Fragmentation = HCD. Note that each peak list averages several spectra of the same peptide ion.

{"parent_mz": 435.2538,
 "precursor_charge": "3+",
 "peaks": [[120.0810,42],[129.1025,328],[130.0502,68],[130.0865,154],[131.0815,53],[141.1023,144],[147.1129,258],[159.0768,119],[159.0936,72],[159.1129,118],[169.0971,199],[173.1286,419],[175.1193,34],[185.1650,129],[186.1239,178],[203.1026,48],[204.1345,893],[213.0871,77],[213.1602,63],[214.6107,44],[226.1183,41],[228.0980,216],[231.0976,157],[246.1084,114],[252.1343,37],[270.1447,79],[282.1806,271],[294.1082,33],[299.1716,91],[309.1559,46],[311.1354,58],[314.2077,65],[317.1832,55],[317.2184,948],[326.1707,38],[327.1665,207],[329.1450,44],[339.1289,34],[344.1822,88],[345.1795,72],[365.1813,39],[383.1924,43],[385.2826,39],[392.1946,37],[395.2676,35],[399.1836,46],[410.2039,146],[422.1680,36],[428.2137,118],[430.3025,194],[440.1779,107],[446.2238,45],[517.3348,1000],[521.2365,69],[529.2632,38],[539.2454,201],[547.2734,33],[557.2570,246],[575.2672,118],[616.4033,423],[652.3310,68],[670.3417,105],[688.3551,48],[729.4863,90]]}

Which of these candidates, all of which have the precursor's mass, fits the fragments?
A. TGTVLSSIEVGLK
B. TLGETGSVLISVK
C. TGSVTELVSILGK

Candidate C.

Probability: 99%
Peak assignments: y1 (147.1129), y2 (204.1345), y3 (317.2184), y3++ (159.1129), y4 (430.3025), y5 (517.3348), y6 (616.4033), y7 (729.4863), b2 (159.0768), b3 (246.1084), b4 (345.1795), b5 (446.2238), b6 (575.2672), b7 (688.3551), y1-H2O (129.1025), y1-NH3 (130.0865), y2-H2O (186.1239), b3-H2O (228.0980), b4-H2O (327.1665), b5-H2O (428.2137), b6-H2O (557.2570), b7-H2O (670.3417), a2 (131.0815), a4 (317.1832), a6 (547.2734), internal LV-CO (185.1650), internal TE-CO (203.1026), internal TE-H2O (213.0871), internal LV (213.1602), internal TE (231.0976), internal SIL (314.2077), internal TEL-H2O (326.1707), internal TEL (344.1822)